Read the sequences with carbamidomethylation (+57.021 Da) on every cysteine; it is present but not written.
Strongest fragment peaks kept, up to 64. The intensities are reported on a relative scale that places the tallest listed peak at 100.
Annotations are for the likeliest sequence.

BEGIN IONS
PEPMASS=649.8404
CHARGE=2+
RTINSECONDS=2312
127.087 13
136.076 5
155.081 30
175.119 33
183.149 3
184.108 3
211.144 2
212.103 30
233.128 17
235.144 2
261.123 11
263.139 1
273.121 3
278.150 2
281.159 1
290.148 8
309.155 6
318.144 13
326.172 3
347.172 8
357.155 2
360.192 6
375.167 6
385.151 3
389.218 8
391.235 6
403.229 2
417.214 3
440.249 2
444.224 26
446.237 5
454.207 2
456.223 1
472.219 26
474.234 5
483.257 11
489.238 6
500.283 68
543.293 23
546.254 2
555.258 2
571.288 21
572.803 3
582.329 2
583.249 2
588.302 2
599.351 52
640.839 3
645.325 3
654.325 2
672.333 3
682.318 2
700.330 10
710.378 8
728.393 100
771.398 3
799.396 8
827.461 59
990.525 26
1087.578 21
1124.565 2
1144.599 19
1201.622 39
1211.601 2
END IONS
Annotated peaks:
y1 175.119
y2 290.148
y3 403.229
y4 500.283
y5 599.351
y6 728.393
y7 827.461
y8 990.525
y9 1087.578
y10 1144.599
y10 2+ 572.803
y11 1201.622
b2 155.081
b3 212.103
b4 309.155
b5 472.219
b6 571.288
b7 700.330
b8 799.396
b11 1124.565
y2-NH3 273.121
y4-NH3 483.257
y5-NH3 582.329
y6-H2O 710.378
b5-H2O 454.207
b7-H2O 682.318
a2 127.087
a3 184.108
a4 281.159
a5 444.224
a6 543.293
a7 672.333
a8 771.398
precursor-H2O 2+ 640.839
internal PL-CO 183.149
internal PL 211.144
internal PY-CO 233.128
internal YV-CO 235.144
internal PY 261.123
internal YV 263.139
internal GPY 318.144
internal EVP 326.172
internal PYV 360.192
internal GGPY 375.167
internal GPYV 417.214
internal PYVE 489.238
internal PYVEV 588.302
imm. Y 136.076
Candidate: PGGPYVEVPLDR
P(correct): 99%
Next best: none found
Modifications: none; Chemical formula: C59H91N15O18; Precursor error: -0.3 ppm; Matched intensity: 93%; Bond coverage: 11 of 11; Species: Homo sapiens; Neutral mass: 1297.666 Da

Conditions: Material from Homo sapiens was analysed. Dissociation method: HCD.